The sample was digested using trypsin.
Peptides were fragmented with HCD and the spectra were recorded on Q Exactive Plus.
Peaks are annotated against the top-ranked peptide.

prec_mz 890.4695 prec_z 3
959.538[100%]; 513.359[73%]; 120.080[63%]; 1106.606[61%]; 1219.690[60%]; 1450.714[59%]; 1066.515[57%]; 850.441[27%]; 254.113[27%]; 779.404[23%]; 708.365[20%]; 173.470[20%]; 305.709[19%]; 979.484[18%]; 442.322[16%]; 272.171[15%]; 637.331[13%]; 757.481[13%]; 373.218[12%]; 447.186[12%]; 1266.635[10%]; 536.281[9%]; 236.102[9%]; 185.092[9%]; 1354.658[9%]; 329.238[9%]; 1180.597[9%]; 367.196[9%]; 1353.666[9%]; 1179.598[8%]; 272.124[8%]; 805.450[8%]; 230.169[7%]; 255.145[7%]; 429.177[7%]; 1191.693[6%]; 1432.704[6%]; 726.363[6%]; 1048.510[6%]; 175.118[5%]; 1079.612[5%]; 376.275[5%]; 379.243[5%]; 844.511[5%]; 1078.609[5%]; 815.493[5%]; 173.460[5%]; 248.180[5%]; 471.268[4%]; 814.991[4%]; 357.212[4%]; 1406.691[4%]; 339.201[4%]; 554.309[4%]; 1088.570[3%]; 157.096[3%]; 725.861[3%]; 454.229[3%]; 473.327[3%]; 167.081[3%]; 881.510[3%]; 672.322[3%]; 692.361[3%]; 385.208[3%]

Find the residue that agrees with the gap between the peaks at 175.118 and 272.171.
gap=97.053; residue=proline (P); residue mass=97.053

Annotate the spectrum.
175.12: y1 +R; 272.17: y2 +P; 373.22: y3 +T; 536.28: y4 +Y; 637.33: y5 +T; 708.37: y6 +A; 779.40: y7 +A; 850.44: y8 +A; 979.48: y9 +E; 1066.52: y10 +S; 1179.60: y11 +I; 1266.64: y12 +S; 1353.67: y13 +S; 1450.71: y14 +P; 725.86: y14(2+); 329.24: b1 +[+229.1629]-V; 442.32: b2 +I; 513.36: b3 +A; 757.48: b5 +PF; 844.51: b6 +S; 959.54: b7 +D; 1106.61: b8 +F; 1219.69: b9 +L; 255.15: y2-NH3; 1048.51: y10-H2O; 1432.70: y14-H2O; 1078.61: a8; 1191.69: a9; 157.10: PS-CO internal; 167.08: PS-H2O internal; 185.09: PS internal; 254.11: PSS-H2O internal; 272.12: PSS internal; 385.21: LPSS internal; 447.19: PFSD internal; 120.08: imm(F); 230.17: whole tag; 726.36: y14(2+) 13C; 1079.61: a8 13C; 1180.60: y11 13C; 1354.66: y13 13C

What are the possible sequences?
1) [+229.1629]-VIAPFSDFLPSSISEAAATYTPR (confident)

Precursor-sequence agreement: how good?
The deviation from the calculated m/z of 890.4723 is -3.2 ppm.

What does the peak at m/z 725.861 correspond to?
m/z 725.861 is due to y14(2+), that is, the last 14 residues (PSSISEAAATYTPR), charge 2+.